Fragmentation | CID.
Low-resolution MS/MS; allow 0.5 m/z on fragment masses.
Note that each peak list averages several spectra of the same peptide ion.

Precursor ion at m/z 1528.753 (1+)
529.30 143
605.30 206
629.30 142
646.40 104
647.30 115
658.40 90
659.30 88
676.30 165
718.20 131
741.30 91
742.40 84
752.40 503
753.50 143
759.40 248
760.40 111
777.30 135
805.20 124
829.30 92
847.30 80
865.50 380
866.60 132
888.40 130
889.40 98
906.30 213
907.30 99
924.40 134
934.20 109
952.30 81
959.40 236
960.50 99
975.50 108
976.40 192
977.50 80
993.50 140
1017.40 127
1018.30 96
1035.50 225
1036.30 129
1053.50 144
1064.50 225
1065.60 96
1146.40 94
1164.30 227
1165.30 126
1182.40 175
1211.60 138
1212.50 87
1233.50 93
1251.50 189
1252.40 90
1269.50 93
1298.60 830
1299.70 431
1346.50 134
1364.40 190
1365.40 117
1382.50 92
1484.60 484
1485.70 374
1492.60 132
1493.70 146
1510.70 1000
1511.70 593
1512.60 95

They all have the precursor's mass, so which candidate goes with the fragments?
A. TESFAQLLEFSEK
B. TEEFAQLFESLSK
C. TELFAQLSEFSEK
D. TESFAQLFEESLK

Answer: D
Counting the matched b and y ions gives 8 for A, 3 for B, 2 for C and 13 for D.

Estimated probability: 0.99
Fragment annotation:
y5: 605.30
y6: 752.40
y7: 865.50
y8: 993.50
y9: 1064.50
y10: 1211.60
y11: 1298.60
b7: 777.30
b8: 924.40
b9: 1053.50
b11: 1269.50
y8-H2O: 975.50
b7-H2O: 759.40
b9-H2O: 1035.50
b11-H2O: 1251.50
precursor-H2O: 1510.70
y6 isotope: 753.50
b7-H2O isotope: 760.40
y7 isotope: 866.60
b9-H2O isotope: 1036.30
y9 isotope: 1065.60
y10 isotope: 1212.50
b11-H2O isotope: 1252.40
y11 isotope: 1299.70